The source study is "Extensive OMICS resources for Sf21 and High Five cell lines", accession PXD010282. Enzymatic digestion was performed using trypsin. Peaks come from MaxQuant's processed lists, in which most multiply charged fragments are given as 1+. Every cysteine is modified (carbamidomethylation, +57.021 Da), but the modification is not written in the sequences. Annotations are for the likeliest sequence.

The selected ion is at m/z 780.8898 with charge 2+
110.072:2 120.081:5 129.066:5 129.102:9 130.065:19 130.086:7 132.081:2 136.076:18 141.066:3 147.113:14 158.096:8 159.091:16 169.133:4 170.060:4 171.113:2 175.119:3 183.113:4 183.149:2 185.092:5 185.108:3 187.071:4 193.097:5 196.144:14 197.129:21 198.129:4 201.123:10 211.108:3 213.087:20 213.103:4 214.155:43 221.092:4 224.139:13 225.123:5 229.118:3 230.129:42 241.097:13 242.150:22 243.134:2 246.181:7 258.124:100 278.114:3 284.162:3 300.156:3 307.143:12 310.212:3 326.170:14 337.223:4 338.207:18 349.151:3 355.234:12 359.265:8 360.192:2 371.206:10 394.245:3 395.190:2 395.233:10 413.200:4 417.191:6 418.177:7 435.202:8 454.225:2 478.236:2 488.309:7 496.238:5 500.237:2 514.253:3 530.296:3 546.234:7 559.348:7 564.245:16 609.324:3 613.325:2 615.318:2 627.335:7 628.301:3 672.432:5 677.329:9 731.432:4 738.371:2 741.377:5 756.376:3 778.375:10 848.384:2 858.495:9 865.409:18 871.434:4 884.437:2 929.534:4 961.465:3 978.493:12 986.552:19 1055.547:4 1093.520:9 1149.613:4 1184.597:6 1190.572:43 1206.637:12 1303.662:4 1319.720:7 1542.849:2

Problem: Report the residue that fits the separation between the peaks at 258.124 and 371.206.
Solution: Peak-to-peak difference 113.082; matches leucine or isoleucine (L/I), residue mass 113.084.

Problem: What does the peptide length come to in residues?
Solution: 13 residues long.

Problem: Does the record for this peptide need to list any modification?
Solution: Modifications to report: none.

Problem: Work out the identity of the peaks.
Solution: 147.113 is y1 +K; 307.143 is y2 +C; 435.202 is y3 +Q; 564.245 is y4 +E; 677.329 is y5 +I; 778.375 is y6 +T; 865.409 is y7 +S; 978.493 is y8 +L; 1093.520 is y9 +D; 1190.572 is y10 +P; 1303.662 is y11 +L; 258.124 is b2 +WA; 371.206 is b3 +L; 129.102 is y1-H2O; 130.086 is y1-NH3; 417.191 is y3-H2O; 418.177 is y3-NH3; 546.234 is y4-H2O; 848.384 is y7-NH3; 961.465 is y8-NH3; 230.129 is a2; 326.170 is int. LPD; 413.200 is int. PDLS; 514.253 is int. PDLST; 627.335 is int. PDLSTI; 159.091 is imm W

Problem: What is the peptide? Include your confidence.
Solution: WALPDLSTIEQCK, probability 0.99

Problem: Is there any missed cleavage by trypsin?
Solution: It has none.

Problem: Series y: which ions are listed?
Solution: y1, y2, y3, y4, y5, y6, y7, y8, y9, y10 and y11.

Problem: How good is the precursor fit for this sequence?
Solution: Error in ppm: -0.2 (calculated m/z 780.8900).

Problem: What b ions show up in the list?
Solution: b2 and b3.